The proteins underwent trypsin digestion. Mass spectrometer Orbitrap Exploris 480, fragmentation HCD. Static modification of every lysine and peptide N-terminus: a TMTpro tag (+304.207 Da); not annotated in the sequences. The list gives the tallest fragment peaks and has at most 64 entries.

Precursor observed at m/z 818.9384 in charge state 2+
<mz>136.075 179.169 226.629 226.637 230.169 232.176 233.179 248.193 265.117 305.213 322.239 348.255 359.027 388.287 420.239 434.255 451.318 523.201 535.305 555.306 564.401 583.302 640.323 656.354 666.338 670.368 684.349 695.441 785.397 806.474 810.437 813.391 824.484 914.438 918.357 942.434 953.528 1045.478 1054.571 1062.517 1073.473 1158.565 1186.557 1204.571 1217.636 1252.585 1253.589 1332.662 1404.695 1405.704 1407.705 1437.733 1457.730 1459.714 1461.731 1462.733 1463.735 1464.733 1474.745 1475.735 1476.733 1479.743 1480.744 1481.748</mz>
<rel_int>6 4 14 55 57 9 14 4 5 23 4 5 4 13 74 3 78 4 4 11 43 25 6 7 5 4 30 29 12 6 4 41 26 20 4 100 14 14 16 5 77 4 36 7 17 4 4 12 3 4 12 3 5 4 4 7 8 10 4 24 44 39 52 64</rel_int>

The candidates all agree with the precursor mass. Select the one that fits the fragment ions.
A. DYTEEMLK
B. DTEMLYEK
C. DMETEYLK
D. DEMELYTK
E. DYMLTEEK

Pick A, DYTEEMLK.

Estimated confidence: 99%
Ions assigned: 942.434 -> b5+ | 451.318 -> y1+ | 1073.473 -> b6+ | 420.239 -> b1+ | 564.401 -> y2+ | 813.391 -> b4+ | 1186.557 -> b7+ | 684.349 -> b3+ | 695.441 -> y3+ | 824.484 -> y4+ | 583.302 -> b2+ | 305.213 -> cleaved tag | 914.438 -> a5+ | 1217.636 -> y7+ | 1054.571 -> y6+ | 953.528 -> y5+ | 1045.478 -> a6+ | 785.397 -> a4+ | 555.306 -> a2+ | 656.354 -> a3+ | 136.075 -> Imm-Y | 806.474 -> y4-H2O+ | 666.338 -> b3-H2O+ | 265.117 -> internal YT | 523.201 -> internal YTEE | 1158.565 -> a7+